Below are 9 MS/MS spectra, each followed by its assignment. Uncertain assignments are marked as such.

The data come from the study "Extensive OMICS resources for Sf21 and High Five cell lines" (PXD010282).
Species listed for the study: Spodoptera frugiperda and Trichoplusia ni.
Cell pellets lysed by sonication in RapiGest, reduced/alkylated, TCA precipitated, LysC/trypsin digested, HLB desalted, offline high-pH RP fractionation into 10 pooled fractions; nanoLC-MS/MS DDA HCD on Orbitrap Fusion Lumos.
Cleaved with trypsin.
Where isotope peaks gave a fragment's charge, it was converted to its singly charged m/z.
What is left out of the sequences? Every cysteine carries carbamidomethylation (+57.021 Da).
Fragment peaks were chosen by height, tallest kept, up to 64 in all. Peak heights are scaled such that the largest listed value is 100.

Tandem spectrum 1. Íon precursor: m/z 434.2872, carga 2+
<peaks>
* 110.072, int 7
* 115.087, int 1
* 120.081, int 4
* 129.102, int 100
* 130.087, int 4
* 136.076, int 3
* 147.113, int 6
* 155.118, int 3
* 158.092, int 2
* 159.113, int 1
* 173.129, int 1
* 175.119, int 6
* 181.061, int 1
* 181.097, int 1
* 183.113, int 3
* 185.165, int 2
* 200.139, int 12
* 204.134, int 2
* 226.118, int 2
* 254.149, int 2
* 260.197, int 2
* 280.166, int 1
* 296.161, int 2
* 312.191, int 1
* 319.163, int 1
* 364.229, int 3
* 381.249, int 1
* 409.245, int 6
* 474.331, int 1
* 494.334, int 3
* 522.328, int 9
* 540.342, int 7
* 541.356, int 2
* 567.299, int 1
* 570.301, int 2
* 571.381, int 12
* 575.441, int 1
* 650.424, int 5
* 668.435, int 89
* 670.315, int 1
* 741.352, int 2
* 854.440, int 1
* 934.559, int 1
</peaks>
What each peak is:
147.113  y1
260.197  y2
474.331  y4
571.381  y5
668.435  y6
200.139  b2
129.102  y1-H2O
130.087  y1-NH3
650.424  y6-H2O
183.113  b2-NH3
280.166  b3-NH3
296.161  internal PPT
312.191  internal PTL
409.245  internal PPTL
522.328  internal PPTLL
Ranking:
1. AKPPTLLK, probability 95%
PTMs: none; Cleavages seen: 5 of 7; Residues whose order the peaks leave open: A1-K2, T5-L6

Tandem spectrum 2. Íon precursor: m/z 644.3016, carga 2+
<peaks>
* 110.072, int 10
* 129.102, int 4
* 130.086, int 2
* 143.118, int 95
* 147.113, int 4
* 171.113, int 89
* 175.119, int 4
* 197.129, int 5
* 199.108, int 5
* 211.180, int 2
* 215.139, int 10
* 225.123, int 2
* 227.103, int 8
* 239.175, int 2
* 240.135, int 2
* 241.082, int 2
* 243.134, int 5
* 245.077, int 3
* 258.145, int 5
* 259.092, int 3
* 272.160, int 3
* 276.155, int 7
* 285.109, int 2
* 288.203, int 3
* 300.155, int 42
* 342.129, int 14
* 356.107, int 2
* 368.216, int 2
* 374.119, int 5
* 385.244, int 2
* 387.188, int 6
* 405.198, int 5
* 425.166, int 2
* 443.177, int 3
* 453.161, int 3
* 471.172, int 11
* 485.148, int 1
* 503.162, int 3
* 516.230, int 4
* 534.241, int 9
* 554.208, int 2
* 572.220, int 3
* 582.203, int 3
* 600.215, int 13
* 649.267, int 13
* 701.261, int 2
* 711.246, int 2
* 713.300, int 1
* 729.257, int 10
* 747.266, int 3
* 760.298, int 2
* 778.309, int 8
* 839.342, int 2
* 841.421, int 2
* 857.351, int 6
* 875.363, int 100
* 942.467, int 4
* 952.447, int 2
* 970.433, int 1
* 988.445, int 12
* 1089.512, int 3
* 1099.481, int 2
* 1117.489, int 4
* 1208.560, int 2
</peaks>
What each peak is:
147.113  y1
276.155  y2
405.198  y3
534.241  y4
1117.489  y9
171.113  b2
129.102  y1-H2O
130.086  y1-NH3
258.145  y2-H2O
387.188  y3-H2O
516.230  y4-H2O
1099.481  y9-H2O
143.118  a2
356.107  internal DEE-H2O
374.119  internal DEE
471.172  internal DEEP
Ranking:
1. GLLDEEPEEEK, probability 55%
2. GLLEDEPEEEK, probability 30%
The peaks leave doubt about the order of one residue pair.

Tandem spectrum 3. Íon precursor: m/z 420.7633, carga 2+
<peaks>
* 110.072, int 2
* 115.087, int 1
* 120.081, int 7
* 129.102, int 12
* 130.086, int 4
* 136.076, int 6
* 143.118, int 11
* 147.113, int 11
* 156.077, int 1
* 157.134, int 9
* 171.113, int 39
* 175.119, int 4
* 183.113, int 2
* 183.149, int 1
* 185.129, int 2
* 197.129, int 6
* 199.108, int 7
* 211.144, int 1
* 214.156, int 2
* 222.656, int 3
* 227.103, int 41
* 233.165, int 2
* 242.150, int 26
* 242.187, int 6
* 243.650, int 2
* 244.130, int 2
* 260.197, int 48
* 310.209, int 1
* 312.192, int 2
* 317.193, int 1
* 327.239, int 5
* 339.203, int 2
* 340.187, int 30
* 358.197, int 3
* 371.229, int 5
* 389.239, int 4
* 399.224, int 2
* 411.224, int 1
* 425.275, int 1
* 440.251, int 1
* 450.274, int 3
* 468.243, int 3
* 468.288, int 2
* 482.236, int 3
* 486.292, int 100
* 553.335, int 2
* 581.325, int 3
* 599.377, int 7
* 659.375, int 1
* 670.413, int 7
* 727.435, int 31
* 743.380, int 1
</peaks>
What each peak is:
147.113  y1
260.197  y2
389.239  y3
486.292  y4
243.650  y4²⁺
599.377  y5
670.413  y6
727.435  y7
171.113  b2
242.150  b3
581.325  b6
129.102  y1-H2O
130.086  y1-NH3
242.187  y2-H2O
371.229  y3-H2O
143.118  a2
214.156  a3
553.335  a6
157.134  internal AI-CO
183.149  internal IP-CO
185.129  internal AI
199.108  internal PE-CO
211.144  internal IP
227.103  internal PE
339.203  internal GAIP
340.187  internal IPE
411.224  internal AIPE
Ranking:
1. LGAIPELK, probability 98%
PTMs: none; Cleavages seen: 7 of 7; Residues whose order the peaks leave open: none

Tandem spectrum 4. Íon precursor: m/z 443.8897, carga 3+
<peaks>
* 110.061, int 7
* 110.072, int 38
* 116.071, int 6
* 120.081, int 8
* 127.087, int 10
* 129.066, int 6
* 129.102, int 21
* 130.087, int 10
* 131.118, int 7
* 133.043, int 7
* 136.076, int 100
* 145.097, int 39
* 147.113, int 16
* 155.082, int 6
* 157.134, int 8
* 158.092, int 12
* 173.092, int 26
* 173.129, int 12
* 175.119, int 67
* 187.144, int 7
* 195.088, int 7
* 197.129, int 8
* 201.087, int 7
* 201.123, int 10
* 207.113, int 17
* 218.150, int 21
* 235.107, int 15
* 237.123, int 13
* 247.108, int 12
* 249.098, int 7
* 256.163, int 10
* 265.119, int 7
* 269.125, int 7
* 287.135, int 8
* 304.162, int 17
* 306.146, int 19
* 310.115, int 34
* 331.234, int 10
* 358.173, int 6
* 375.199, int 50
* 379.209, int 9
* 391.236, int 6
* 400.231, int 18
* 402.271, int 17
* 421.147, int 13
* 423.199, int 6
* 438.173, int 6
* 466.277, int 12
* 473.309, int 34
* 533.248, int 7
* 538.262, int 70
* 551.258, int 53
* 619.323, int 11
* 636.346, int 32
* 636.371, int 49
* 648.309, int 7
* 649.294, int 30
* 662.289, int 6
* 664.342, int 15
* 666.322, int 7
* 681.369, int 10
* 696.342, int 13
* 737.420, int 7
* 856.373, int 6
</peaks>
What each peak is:
175.119  y1
304.162  y2
375.199  y3
538.262  y4
666.322  y5
379.209  b3
551.258  b5
664.342  b6
158.092  y1-NH3
287.135  y2-NH3
358.173  y3-NH3
648.309  y5-H2O
649.294  y5-NH3
533.248  b5-H2O
636.346  a6
173.092  internal AE-CO
195.088  internal HG
201.087  internal AE
207.113  internal YA-CO
235.107  internal YA
310.115  internal HGD
423.199  internal HGDL
438.173  internal QHGD
110.072  immonium H
136.076  immonium Y
Ranking:
1. LQHGDLQYAER, probability 95%
2. VQHGELQYAER, probability 5%
More than one peptide fits the precursor and some of the fragments.
PTMs: none; Cleavages seen: 7 of 10; Residues whose order the peaks leave open: L1-H3, G4-D5

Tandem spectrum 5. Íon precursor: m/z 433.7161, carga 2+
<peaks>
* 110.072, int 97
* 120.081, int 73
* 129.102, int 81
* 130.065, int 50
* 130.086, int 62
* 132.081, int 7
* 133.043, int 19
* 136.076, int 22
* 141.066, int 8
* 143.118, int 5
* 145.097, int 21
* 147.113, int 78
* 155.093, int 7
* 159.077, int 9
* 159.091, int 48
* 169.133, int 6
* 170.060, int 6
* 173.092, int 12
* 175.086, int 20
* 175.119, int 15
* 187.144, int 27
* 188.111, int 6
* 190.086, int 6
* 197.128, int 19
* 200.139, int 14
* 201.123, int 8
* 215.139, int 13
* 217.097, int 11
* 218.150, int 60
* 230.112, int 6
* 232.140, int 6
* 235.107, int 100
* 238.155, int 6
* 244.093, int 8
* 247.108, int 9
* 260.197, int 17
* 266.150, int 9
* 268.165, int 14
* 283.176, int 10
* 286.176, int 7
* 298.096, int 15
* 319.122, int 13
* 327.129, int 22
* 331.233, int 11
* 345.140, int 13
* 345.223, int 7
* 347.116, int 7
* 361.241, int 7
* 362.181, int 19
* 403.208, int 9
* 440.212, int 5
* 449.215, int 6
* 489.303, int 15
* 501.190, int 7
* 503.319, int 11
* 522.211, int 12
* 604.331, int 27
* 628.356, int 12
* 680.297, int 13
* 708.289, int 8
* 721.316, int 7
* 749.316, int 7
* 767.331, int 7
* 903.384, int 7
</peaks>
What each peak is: none
Ranking: no peptide assigned

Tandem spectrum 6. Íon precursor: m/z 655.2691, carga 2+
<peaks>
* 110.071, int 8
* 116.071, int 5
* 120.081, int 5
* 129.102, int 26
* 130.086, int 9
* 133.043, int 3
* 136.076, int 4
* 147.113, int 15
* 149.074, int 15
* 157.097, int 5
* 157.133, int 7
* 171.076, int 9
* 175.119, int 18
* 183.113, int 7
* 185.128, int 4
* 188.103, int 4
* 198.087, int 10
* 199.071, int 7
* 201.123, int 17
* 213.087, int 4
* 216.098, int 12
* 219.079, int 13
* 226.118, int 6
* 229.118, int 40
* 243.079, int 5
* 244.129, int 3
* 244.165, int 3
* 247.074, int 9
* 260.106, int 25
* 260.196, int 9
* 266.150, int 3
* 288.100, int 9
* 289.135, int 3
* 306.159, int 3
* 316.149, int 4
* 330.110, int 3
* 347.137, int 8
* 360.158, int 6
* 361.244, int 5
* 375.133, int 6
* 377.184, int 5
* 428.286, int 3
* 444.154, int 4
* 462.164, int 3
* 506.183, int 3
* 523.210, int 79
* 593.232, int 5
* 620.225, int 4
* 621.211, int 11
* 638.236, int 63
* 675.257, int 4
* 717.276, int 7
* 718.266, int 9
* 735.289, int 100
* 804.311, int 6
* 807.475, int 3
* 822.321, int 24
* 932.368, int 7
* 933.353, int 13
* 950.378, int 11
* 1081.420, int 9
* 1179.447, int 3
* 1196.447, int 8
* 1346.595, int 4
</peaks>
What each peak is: none
Ranking: no confident match

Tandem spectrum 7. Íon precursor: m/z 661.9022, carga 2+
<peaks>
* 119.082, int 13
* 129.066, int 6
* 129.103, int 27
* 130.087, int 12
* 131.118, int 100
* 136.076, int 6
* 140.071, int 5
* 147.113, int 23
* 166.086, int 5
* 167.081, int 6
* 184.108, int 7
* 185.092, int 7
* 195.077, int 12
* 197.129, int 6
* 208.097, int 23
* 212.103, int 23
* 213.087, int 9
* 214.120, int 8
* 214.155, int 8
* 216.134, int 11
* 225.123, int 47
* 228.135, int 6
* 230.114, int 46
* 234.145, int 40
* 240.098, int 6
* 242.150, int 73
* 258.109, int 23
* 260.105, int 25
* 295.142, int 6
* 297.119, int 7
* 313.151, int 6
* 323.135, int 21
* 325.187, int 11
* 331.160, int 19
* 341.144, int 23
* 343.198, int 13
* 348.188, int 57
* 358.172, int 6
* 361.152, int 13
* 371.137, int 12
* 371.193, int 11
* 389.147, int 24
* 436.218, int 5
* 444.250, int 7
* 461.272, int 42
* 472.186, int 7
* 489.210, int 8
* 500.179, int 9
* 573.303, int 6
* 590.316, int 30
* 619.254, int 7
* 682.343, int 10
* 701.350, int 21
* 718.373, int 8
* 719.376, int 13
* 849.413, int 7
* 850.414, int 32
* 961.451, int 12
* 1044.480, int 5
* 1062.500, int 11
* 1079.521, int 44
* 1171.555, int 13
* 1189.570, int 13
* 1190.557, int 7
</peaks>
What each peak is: none
Ranking: no peptide assigned

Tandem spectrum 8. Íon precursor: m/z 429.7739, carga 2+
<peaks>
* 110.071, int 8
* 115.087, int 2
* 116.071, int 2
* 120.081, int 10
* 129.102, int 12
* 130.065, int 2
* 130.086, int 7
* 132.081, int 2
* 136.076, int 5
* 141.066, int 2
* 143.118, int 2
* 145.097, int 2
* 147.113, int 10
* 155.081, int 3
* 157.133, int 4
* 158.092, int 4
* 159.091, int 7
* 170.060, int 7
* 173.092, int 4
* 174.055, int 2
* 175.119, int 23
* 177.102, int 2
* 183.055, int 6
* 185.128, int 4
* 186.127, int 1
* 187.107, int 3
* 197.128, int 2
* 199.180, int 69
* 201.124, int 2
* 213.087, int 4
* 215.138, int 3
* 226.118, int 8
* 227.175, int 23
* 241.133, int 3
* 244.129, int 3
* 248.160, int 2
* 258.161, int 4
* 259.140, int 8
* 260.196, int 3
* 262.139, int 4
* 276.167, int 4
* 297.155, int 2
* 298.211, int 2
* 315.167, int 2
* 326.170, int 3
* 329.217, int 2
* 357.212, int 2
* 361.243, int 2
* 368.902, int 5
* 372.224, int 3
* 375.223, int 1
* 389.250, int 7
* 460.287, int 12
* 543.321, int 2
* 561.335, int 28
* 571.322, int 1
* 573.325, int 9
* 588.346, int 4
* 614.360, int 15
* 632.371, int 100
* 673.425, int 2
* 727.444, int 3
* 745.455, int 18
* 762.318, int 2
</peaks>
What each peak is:
175.119  y1
276.167  y2
389.250  y3
460.287  y4
561.335  y5
632.371  y6
745.455  y7
227.175  b2
298.211  b3
158.092  y1-NH3
259.140  y2-NH3
372.224  y3-NH3
543.321  y5-H2O
614.360  y6-H2O
727.444  y7-H2O
199.180  a2
145.097  internal AT-CO
155.081  internal AT-H2O
157.133  internal LA-CO
173.092  internal AT
185.128  internal LA
197.128  internal LT-H2O
215.138  internal LT
226.118  internal ATA-H2O
244.129  internal ATA
357.212  internal LATA
Ranking:
1. LLATALTR, probability 98%
PTMs: none; Cleavages seen: 7 of 7; Residues whose order the peaks leave open: none

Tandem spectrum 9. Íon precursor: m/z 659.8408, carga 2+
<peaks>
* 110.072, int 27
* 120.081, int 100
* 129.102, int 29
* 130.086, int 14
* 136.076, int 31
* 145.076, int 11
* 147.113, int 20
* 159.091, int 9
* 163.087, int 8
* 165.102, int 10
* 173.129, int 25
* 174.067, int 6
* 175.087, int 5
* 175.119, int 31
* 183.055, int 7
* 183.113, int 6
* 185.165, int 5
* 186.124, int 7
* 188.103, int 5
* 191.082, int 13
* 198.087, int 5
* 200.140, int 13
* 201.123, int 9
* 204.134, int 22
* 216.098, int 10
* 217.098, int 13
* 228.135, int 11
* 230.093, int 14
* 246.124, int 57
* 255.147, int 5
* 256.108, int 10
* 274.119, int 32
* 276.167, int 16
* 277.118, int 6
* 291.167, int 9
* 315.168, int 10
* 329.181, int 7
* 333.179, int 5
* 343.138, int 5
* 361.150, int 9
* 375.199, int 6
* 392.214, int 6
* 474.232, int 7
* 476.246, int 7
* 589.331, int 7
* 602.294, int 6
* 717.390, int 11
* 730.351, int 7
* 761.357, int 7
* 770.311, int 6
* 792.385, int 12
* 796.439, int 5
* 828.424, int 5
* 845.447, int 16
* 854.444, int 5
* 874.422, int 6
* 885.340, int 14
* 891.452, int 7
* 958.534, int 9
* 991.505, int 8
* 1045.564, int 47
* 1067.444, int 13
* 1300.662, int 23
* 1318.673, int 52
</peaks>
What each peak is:
175.119  y1
845.447  y6
958.534  y7
1045.564  y8
274.119  b2
361.150  b3
474.232  b4
828.424  y6-NH3
256.108  b2-H2O
343.138  b3-H2O
246.124  a2
1318.673  precursor
110.072  immonium H
120.081  immonium F
Ranking:
1. LCSIILFCHR, probability 40%